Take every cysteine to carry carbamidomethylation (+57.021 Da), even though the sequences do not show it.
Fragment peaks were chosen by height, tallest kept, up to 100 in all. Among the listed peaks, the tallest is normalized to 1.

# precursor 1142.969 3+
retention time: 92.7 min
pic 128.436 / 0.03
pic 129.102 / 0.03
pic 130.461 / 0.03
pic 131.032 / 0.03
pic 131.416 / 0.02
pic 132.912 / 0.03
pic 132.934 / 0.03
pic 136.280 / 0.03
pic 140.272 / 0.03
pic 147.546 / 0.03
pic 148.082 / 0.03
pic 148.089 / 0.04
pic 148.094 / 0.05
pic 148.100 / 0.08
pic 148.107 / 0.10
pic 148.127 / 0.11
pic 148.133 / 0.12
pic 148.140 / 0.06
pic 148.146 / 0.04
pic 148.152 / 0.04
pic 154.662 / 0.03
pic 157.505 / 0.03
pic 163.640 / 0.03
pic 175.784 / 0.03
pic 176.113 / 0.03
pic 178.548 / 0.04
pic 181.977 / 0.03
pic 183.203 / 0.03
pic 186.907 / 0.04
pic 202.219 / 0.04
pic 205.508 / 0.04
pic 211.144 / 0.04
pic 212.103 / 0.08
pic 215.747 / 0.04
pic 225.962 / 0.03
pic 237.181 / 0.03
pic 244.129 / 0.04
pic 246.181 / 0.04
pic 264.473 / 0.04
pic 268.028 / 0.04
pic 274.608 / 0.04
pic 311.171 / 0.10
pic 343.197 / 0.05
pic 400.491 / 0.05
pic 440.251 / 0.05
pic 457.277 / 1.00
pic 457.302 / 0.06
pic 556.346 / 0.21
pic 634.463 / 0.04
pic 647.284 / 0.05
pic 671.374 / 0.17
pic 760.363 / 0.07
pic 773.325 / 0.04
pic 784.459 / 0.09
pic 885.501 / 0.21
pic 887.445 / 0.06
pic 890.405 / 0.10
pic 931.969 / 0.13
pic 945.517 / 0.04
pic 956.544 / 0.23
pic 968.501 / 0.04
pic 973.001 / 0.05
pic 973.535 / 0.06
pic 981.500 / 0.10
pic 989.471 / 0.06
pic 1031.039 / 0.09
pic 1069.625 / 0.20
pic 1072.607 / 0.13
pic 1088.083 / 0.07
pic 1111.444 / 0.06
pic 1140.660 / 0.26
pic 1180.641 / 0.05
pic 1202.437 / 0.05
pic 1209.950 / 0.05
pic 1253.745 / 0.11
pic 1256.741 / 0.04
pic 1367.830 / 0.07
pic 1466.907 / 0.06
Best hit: GVSYDKPIIVSCGSGVTAAVVLLALATLDVPNVK 90%
Modifications: only the fixed ones; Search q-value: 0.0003; Measured neutral mass: 3425.885 Da
Fragment assignments: 129.10: a2 | 211.14: int PI | 212.10: int PN | 244.13: b3 | 246.18: y2 | 311.17: int VPN | 343.20: y3-NH3 | 440.25: y4-NH3 | 457.28: y4 | 556.35: y5 | 671.37: y6 | 784.46: y7 | 885.50: y8 | 887.45: b18-H2O 2+ | 931.97: b19 2+ | 956.54: y9 | 973.54: b9 | 981.50: b20 2+ | 1031.04: b21 2+ | 1069.63: y10 | 1072.61: b10 | 1140.66: y11 | 1253.75: y12

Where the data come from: The sample analysed here came from Escherichia coli. The study develops a neural network (xiRT) to predict chromatographic retention times of crosslinked peptides and uses them to rescore crosslink identifications. Data come from a DSS-crosslinked E. coli lysate separated by SEC, SCX, hSAX and reversed-phase chromatography, and from a crosslinked Fanconi anaemia monoubiquitin ligase complex separated by SCX and reversed phase. E. coli K-12 lysate SEC-fractionated, crosslinked with DSS, pooled, reduced/alkylated, LysC/trypsin digested, SCX and hSAX fractionated; nano-RP C18 50 cm LC, Q Exactive HF (or Fusion Lumos), top10 stepped-HCD, precursors z=3-6. Conditions of this sample: material: Fanconi anaemia monoubiquitin ligase complex; extract: SCX fractionation; fraction: SCX 25 to 28. Enzyme used for proteolysis: trypsin.